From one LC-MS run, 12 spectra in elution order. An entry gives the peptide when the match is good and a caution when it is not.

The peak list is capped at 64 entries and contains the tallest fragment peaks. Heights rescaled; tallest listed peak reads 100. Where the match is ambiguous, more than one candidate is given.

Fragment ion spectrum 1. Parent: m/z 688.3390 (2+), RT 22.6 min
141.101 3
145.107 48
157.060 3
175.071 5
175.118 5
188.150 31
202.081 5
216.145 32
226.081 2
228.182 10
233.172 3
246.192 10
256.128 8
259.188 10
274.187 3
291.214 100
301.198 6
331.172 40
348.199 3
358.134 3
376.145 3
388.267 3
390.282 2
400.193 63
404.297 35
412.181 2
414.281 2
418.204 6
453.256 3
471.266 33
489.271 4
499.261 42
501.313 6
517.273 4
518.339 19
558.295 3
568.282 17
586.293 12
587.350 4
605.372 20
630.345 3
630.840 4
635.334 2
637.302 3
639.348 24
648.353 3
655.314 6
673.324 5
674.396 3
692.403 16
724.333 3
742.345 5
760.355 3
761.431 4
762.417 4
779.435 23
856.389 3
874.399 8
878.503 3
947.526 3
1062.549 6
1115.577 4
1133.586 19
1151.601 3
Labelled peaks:
tag ion 145.11
int. SS-18 157.06
int. SS 175.07
a1 188.15
int. SN 202.08
b1 216.15
y1-17 274.19
y1 291.21
b2 331.17
int. SSSN 376.15
b3-98 400.19
y2 404.30
b4-98 499.26
y3-17 501.31
y3 518.34
b5-98 586.29
y4 605.37
prec-98(2+) 639.35
b6-98 673.32
y5-18 674.40
y5 692.40
b7-98 760.36
y6-18 761.43
y6 779.44
b8-98 874.40
y7 878.50
y8-98 947.53
y9-98 1062.55
Hits: {"[iTRAQ4plex]-ADS[Phospho]VSSSNIK[iTRAQ4plex]": 0.99}

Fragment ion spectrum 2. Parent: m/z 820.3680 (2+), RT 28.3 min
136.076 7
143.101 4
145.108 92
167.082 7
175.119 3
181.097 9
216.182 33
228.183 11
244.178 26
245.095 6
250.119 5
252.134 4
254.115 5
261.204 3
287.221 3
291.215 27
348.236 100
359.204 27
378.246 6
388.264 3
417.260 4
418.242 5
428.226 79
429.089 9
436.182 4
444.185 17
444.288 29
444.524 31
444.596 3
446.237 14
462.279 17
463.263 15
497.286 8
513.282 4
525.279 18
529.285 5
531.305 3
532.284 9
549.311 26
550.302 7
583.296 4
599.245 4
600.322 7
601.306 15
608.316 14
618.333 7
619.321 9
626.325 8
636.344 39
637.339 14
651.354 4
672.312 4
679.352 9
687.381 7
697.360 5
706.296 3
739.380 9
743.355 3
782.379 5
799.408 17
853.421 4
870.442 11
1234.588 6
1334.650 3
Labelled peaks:
imm Y 136.08
tag ion 145.11
a1 216.18
b1 244.18
int. PM[Oxidation] 245.10
y1 291.22
y2 348.24
b2 359.20
b3-98 428.23
y3 462.28
b4-98 525.28
y4-18 531.31
y4-17 532.28
y4 549.31
y5-18 618.33
y5-17 619.32
y5 636.34
b5-98 672.31
b5-64 706.30
b6-98 743.36
y6-17 782.38
y6 799.41
y7-17 853.42
y7 870.44
Hits: {"[iTRAQ4plex]-VDS[Phospho]PM[Oxidation]AYSSNGK[iTRAQ4plex]": 0.99}

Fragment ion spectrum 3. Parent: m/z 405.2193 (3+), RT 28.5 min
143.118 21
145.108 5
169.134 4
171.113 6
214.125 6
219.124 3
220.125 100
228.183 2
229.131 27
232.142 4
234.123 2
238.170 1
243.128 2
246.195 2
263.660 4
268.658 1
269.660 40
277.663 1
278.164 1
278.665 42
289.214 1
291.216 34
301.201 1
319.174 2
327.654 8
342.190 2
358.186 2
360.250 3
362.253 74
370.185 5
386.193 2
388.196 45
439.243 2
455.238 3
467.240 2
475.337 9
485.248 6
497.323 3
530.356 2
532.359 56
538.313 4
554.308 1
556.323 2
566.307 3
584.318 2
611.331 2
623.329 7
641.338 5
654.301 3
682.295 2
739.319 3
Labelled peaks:
int. GL-28 143.12
tag ion 145.11
int. GL 171.11
b1 232.14
y3(2+) 238.17
y1 291.22
b2 319.17
y2 362.25
b3-98 388.20
y3 475.34
b4-98 485.25
y4 532.36
b5-98 584.32
b6-98 641.34
a5 654.30
b5 682.30
b6 739.32
Hits: {"[iTRAQ4plex]-SSS[Phospho]PVGLAK[iTRAQ4plex]": 0.98}

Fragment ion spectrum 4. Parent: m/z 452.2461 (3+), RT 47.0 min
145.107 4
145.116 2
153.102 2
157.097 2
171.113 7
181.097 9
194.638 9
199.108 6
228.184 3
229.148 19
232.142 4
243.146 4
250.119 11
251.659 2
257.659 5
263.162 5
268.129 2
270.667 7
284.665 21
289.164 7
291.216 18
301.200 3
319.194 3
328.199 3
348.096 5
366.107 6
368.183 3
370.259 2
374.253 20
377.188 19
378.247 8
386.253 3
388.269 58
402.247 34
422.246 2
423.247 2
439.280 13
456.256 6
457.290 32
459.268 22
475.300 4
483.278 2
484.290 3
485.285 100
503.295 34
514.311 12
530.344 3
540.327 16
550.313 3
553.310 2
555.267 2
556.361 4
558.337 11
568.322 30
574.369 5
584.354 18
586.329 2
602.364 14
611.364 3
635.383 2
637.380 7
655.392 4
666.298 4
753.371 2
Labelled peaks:
int. GL 171.11
int. PT-18 181.10
y2(2+) 194.64
int. PT 199.11
y3-98(2+) 229.15
b1 232.14
b2 289.16
y1 291.22
y5-98(2+) 328.20
int. PTS[Phospho]-18 348.10
int. PTS[Phospho] 366.11
y5-18(2+) 368.18
y2-18 370.26
a3 374.25
y5(2+) 377.19
y2 388.27
b3 402.25
y3-98 457.29
a4 475.30
b4-18 485.29
b4 503.30
y3 555.27
y4-98 558.34
a5 574.37
b5-18 584.35
b5 602.36
y5-98 655.39
y5 753.37
Hits: {"[iTRAQ4plex]-SGLTVPTS[Phospho]PK[iTRAQ4plex]": 0.95}

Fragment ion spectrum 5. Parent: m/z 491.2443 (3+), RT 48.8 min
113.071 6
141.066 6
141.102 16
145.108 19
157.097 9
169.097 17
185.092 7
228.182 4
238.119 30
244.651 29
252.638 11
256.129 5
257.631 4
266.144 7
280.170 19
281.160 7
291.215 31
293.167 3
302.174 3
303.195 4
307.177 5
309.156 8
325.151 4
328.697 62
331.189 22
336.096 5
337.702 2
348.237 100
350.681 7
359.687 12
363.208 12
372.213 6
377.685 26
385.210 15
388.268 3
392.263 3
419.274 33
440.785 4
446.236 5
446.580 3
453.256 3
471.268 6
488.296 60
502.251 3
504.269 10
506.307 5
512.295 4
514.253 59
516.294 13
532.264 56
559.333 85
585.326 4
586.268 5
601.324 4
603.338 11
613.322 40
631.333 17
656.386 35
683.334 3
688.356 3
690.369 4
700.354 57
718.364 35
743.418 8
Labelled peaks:
int. PA-28 141.10
tag ion 145.11
int. SP-28 157.10
int. PA 169.10
int. SP 185.09
int. SPA-18 238.12
y4-98(2+) 244.65
int. SPA 256.13
y5-98(2+) 280.17
y1 291.22
a1 303.20
y6-98(2+) 328.70
b1 331.19
int. PAS[Phospho] 336.10
y2 348.24
y7-98(2+) 372.21
y6(2+) 377.69
y3 419.27
y4-98 488.30
a3 504.27
y9(2+) 514.25
b3 532.26
y5-98 559.33
y4 586.27
a4 603.34
b4-18 613.32
b4 631.33
y6-98 656.39
a5 690.37
b5-18 700.35
b5 718.36
y7-98 743.42
Hits: {"[iTRAQ4plex]-WNSVSPAS[Phospho]AGK[iTRAQ4plex]": 0.99}

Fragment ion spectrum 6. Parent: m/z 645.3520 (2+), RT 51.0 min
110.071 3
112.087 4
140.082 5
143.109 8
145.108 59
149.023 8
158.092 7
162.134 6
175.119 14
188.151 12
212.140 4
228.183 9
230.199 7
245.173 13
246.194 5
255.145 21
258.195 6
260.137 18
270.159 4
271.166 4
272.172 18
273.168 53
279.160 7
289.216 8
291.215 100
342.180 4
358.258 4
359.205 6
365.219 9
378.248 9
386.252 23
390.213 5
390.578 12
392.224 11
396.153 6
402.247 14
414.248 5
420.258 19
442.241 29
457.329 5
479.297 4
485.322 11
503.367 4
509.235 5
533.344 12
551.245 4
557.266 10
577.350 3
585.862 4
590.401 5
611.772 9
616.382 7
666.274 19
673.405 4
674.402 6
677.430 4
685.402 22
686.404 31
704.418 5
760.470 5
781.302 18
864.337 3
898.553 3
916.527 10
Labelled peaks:
tag ion 145.11
a1 230.20
b1 258.20
y1 291.22
b3-98 414.25
y3 503.37
y4 590.40
y5 677.43
y6-18 760.47
Hits: {"[iTRAQ4plex]-ISS[Phospho]TSSLVK[iTRAQ4plex]": 0.40, "[iTRAQ4plex]-ISST[Phospho]SSLVK[iTRAQ4plex]": 0.25, "[iTRAQ4plex]-IS[Phospho]STSSLVK[iTRAQ4plex]": 0.25}
These differ only in where the modification sits.

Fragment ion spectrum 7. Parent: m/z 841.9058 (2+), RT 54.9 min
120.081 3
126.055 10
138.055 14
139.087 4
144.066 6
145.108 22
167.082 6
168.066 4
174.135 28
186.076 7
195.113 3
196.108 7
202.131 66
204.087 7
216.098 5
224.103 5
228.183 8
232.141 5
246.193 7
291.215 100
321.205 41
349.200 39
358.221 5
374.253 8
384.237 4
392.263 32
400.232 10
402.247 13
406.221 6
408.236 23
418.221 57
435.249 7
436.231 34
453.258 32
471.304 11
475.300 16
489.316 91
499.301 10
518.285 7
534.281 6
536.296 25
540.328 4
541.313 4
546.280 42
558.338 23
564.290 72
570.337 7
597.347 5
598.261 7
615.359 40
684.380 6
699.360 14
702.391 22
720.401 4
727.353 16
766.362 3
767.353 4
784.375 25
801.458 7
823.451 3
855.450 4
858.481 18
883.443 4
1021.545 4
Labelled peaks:
imm F 120.08
tag ion 145.11
a1 174.14
b1 202.13
int. SQ 216.10
y1 291.22
a2 321.21
b2 349.20
y2-18 374.25
y2 392.26
a3 408.24
b3-18 418.22
b3 436.23
y3-18 471.30
y3 489.32
a4 536.30
b4-18 546.28
y4-98 558.34
b4 564.29
y5-98 615.36
a5 699.36
y6-98 702.39
b5 727.35
b6-18 766.36
b6-17 767.35
b6 784.38
y7-98 801.46
a7 855.45
y8-98 858.48
b7 883.44
y9-98 1021.55
Hits: {"[iTRAQ4plex]-GFSQYGVSGS[Phospho]PTK[iTRAQ4plex]": 0.98}

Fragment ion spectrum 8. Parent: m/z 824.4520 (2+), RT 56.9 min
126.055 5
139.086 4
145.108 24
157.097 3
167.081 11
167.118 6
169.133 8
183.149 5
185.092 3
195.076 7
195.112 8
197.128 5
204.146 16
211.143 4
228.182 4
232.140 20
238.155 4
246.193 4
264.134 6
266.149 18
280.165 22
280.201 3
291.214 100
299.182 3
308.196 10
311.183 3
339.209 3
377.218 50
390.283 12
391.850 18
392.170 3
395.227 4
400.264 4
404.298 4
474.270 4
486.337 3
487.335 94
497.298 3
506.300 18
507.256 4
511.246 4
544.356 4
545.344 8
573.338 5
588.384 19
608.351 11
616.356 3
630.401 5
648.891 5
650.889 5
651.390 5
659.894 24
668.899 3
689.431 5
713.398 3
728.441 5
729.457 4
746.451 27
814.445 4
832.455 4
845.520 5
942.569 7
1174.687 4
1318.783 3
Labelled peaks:
tag ion 145.11
int. VG 157.10
int. PP-28 167.12
int. PV-28 169.13
int. PL-28 183.15
int. PP 195.11
int. PV 197.13
a1 204.15
int. PL 211.14
b1 232.14
y1 291.21
int. PPL 308.20
b2-18 311.18
y2 390.28
y3 487.34
y9-98(2+) 506.30
y4 588.38
b5-98 608.35
y12-98(2+) 659.89
y5 689.43
y6-18 728.44
y6 746.45
y7 845.52
y8 942.57
y12-98 1318.78
Hits: {"[iTRAQ4plex]-SPPLS[Phospho]PVGTTPVK[iTRAQ4plex]": 0.99}

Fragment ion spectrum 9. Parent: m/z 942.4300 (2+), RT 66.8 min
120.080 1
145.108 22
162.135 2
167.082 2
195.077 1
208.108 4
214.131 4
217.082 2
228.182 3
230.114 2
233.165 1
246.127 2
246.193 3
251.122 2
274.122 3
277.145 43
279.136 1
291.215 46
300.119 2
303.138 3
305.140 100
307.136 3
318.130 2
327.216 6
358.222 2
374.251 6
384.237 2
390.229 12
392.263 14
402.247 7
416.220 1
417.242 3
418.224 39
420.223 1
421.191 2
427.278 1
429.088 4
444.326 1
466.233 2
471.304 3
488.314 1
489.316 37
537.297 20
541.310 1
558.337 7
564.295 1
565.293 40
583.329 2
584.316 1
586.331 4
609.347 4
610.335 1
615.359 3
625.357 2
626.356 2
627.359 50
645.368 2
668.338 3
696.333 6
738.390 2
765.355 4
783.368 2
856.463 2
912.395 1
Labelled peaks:
imm F 120.08
tag ion 145.11
int. SE 217.08
int. TQ 230.11
a1 277.15
y1 291.22
int. SET-18 300.12
b1 305.14
int. SET 318.13
y2-18 374.25
a2 390.23
y2 392.26
b2 418.22
y3-18 471.30
y3 489.32
a3 537.30
y4-98 558.34
b3 565.29
y5-98 645.37
a4 668.34
b4 696.33
b5-18 765.36
b5 783.37
Hits: {"[iTRAQ4plex]-C[Carbamidomethyl]IFMSETQSS[Phospho]PTK[iTRAQ4plex]": 0.90, "[iTRAQ4plex]-C[Carbamidomethyl]IFMSET[Phospho]QSSPTK[iTRAQ4plex]": 0.05}
These differ only in where the modification sits.

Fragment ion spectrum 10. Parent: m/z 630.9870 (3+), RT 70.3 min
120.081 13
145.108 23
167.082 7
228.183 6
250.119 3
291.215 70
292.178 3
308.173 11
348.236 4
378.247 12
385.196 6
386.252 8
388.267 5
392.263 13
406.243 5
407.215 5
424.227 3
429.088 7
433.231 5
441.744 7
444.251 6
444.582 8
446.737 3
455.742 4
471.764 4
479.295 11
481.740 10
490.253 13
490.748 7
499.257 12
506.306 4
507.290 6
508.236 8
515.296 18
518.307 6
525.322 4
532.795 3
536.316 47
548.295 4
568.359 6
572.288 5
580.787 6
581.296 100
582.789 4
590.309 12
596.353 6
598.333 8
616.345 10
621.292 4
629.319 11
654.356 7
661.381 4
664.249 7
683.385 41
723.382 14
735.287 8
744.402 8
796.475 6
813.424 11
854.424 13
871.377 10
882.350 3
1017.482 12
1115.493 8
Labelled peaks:
imm F 120.08
tag ion 145.11
y1 291.22
b3 386.25
y2 392.26
y3 479.30
b4 515.30
y4-18 518.31
y4 536.32
prec-98(3+) 598.33
b5 616.35
y5 683.39
b6 744.40
y6 796.48
b7-98 813.42
Hits: {"[iTRAQ4plex]-VAAETQS[Phospho]PSLFGSTK[iTRAQ4plex]": 0.99}

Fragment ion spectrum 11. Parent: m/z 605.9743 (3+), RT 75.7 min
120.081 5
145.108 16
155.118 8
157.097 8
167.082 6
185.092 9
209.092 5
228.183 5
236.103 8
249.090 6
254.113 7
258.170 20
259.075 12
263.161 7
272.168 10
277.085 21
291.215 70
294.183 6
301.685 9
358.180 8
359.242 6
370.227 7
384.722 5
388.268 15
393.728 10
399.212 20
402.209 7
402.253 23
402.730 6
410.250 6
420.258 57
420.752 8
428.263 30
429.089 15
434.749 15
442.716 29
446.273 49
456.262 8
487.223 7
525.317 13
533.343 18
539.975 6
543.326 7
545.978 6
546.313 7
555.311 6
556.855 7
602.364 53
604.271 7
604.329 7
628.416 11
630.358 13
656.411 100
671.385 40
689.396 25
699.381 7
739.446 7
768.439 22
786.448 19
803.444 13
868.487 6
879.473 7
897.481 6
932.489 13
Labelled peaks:
tag ion 145.11
int. SP-28 157.10
int. SP-18 167.08
int. SP 185.09
int. M[Oxidation]E-28 249.09
y3-18(2+) 258.17
int. M[Oxidation]E-18 259.08
int. M[Oxidation]E 277.09
y1 291.22
y4-98(2+) 301.69
int. PLM[Oxidation] 358.18
b2 359.24
y6-98(2+) 393.73
y2 420.26
b3-18 428.26
y6(2+) 442.72
b3 446.27
int. PLM[Oxidation]E 487.22
b4-18 525.32
y3 533.34
b4 543.33
y4-98 602.36
a5 628.42
b5 656.41
y5-98 689.40
b6-64 739.45
y6-98 786.45
b6 803.44
b7-64 868.49
b7 932.49
Hits: {"[iTRAQ4plex]-ITSPLM[Oxidation]EPSS[Phospho]IEK[iTRAQ4plex]": 0.90, "[iTRAQ4plex]-ITSPLM[Oxidation]EPS[Phospho]SIEK[iTRAQ4plex]": 0.10}
These differ only in where the modification sits.

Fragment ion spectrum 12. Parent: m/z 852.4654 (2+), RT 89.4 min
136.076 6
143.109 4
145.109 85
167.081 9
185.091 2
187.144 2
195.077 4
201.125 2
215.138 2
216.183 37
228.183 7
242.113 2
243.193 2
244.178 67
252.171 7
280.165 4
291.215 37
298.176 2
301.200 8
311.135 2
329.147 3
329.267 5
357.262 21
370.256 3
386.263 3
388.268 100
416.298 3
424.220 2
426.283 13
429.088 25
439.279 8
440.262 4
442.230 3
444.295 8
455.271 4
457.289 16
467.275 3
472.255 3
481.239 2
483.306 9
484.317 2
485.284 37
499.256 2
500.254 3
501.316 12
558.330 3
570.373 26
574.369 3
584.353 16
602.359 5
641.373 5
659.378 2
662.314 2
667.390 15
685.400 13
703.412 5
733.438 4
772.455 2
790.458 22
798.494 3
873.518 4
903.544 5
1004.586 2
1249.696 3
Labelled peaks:
imm Y 136.08
tag ion 145.11
int. TL-28 187.14
int. IS 201.13
int. TL 215.14
a1 216.18
b1 244.18
y1 291.22
a2 329.27
b2 357.26
y2-18 370.26
y2 388.27
a3 416.30
b3-18 426.28
b3 444.30
y3-98 457.29
b4-18 483.31
b4 501.32
y4-98 570.37
a5 574.37
b5-18 584.35
b5 602.36
b6-18 685.40
b6 703.41
y5-98 733.44
y6-98 790.46
b8 873.52
y7-98 903.54
y8-98 1004.59
y11-98 1249.70
Hits: {"[iTRAQ4plex]-VISGTTLGYLS[Phospho]PK[iTRAQ4plex]": 0.99}

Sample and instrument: The origin of the sample is Homo sapiens. Experimental condition: strain: HCT116; material: cells; extract: IMAC phosphopeptide enrichment; itraq mix: metastatic clone (116, 117) and non-metastatic parent clone (114, 115). Digestion was done with trypsin. Instrument for these spectra: LTQ Orbitrap Velos.